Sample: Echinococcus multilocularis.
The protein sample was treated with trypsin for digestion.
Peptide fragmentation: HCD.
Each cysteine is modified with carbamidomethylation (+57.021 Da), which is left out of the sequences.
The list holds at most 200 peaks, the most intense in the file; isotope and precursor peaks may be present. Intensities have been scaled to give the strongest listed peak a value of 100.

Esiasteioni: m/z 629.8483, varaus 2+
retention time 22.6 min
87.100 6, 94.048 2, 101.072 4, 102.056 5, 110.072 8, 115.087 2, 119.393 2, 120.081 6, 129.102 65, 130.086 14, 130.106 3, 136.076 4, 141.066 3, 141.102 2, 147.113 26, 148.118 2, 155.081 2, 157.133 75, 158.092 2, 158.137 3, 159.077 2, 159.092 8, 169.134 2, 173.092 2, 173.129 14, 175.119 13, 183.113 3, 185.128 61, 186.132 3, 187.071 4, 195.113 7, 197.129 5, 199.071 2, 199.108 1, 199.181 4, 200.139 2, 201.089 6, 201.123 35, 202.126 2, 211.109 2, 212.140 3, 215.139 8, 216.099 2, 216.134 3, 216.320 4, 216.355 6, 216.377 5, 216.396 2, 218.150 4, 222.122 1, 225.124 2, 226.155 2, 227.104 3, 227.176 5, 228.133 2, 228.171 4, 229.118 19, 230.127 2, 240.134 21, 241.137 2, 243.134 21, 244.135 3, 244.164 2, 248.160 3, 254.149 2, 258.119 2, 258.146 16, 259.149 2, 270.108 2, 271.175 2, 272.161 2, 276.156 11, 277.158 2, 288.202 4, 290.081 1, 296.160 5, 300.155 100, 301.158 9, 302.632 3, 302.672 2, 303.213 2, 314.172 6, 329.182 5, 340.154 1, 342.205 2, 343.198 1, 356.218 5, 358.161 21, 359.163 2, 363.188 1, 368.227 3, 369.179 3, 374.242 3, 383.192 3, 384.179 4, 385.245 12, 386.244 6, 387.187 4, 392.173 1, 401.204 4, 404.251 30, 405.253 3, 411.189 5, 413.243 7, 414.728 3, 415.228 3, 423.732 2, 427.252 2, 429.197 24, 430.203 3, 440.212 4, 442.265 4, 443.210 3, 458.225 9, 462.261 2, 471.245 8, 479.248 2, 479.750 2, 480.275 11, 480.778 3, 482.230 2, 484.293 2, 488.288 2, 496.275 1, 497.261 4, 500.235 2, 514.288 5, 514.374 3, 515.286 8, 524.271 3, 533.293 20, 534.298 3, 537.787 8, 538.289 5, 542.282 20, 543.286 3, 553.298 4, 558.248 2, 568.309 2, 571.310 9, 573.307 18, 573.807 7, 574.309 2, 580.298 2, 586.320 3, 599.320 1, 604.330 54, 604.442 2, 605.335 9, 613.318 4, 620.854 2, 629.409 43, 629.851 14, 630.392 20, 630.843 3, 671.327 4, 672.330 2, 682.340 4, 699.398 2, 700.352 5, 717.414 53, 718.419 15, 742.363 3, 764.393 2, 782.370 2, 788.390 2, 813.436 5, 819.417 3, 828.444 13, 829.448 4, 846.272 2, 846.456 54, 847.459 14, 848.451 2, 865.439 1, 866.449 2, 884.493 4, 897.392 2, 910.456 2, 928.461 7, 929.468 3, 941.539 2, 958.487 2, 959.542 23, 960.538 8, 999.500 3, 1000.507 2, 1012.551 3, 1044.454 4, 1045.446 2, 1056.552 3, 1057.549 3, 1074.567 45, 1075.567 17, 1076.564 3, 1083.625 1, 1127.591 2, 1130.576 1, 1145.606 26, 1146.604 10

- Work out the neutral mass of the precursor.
  Mass (neutral) 1257.682 Da, computed as (m/z − 1.00728) × 2.

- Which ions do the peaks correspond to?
  m/z 102.056: imm. E
m/z 129.102: y1-H2O
m/z 130.086: y1-NH3
m/z 130.106: y1-H2O isotope
m/z 147.113: y1
m/z 148.118: y1 isotope
m/z 157.133: a2
m/z 158.137: a2 isotope
m/z 159.077: internal AD-CO
m/z 173.092: internal AE-CO
m/z 185.128: b2
m/z 186.132: b2 isotope
m/z 187.071: internal AD
m/z 201.089: internal AE
m/z 201.123: internal DL-CO
m/z 202.126: internal DL-CO isotope
m/z 215.139: internal LE-CO
m/z 225.124: internal LE-H2O
m/z 229.118: internal DL
m/z 243.134: internal LE
m/z 244.135: internal LE isotope
m/z 258.146: y2-H2O
m/z 259.149: y2-H2O isotope
m/z 272.161: a3
m/z 276.156: y2
m/z 277.158: y2 isotope
m/z 296.160: internal EIA-H2O
m/z 300.155: b3
m/z 301.158: b3 isotope
m/z 302.672: y5++
m/z 314.172: internal EIA
m/z 329.182: internal AEK
m/z 356.218: internal LEI
m/z 358.161: internal DLE
m/z 359.163: internal DLE isotope
m/z 369.179: internal EKE-H2O
m/z 385.245: a4
m/z 386.244: y3-H2O
m/z 387.187: internal EKE
m/z 404.251: y3
m/z 405.253: y3 isotope
m/z 413.243: b4
m/z 414.728: y7-H2O++
m/z 415.228: y7-H2O++ isotope
m/z 423.732: y7++
m/z 427.252: internal LEIA
m/z 429.197: internal ADLE
m/z 430.203: internal ADLE isotope
m/z 442.265: internal IAEK
m/z 443.210: internal EIAE
m/z 458.225: internal AEKE
m/z 471.245: internal DLEI
m/z 480.275: y8++
m/z 480.778: y8++ isotope
m/z 514.288: a5
m/z 515.286: y4-H2O
m/z 524.271: b5-H2O
m/z 533.293: y4
m/z 534.298: y4 isotope
m/z 537.787: y9++
m/z 538.289: y9++ isotope
m/z 542.282: b5
m/z 543.286: b5 isotope
m/z 573.307: y10++
m/z 573.807: y10++ isotope
m/z 574.309: y10++ 2nd isotope
m/z 586.320: y5-H2O
m/z 604.330: y5
m/z 605.335: y5 isotope
m/z 629.851: parent++
m/z 699.398: y6-H2O
m/z 717.414: y6
m/z 718.419: y6 isotope
m/z 828.444: y7-H2O
m/z 829.448: y7-H2O isotope
m/z 846.456: y7
m/z 847.459: y7 isotope
m/z 959.542: y8
m/z 960.538: y8 isotope
m/z 1056.552: y9-H2O
m/z 1057.549: y9-H2O isotope
m/z 1074.567: y9
m/z 1075.567: y9 isotope
m/z 1076.564: y9 2nd isotope
m/z 1127.591: y10-H2O
m/z 1145.606: y10
m/z 1146.604: y10 isotope

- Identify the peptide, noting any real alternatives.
  IADLEIAEKEK (prob. 99%)

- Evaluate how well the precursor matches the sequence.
  Theoretical m/z 629.8481; mass error +0.3 ppm.